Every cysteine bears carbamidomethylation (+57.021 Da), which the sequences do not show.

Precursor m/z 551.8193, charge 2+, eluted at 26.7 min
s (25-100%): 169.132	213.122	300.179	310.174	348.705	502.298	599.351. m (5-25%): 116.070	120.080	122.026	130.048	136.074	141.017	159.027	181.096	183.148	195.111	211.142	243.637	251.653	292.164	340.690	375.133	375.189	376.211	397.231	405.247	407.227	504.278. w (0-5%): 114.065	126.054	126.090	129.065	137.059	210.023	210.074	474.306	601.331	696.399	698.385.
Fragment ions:
- 116.070: y1 +P
- 213.122: y2 +P
- 310.174: y3 +P
- 407.227: y4 +P
- 504.278: y5 +P
- 601.331: y6 +P
- 698.385: y7 +P
- 211.142: b2 +PL
- 405.247: b4 +PP
- 502.298: b5 +P
- 599.351: b6 +P
- 696.399: b7 +P
- 195.111: y2-H2O
- 292.164: y3-H2O
- 183.148: a2
- 474.306: a5
Matches:
1. PLPPPPPPPPP [80%]
2. anything else [20%]
Measured neutral mass: 1101.624 Da

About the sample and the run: Origin (species): Homo sapiens. Sample details: material: urine; clinical group: healthy; extract: endogenous peptide fraction (ultrafiltrate); fraction: fraction 3-5; method: LC-MS/MS, Q Exactive. Fragmented by HCD.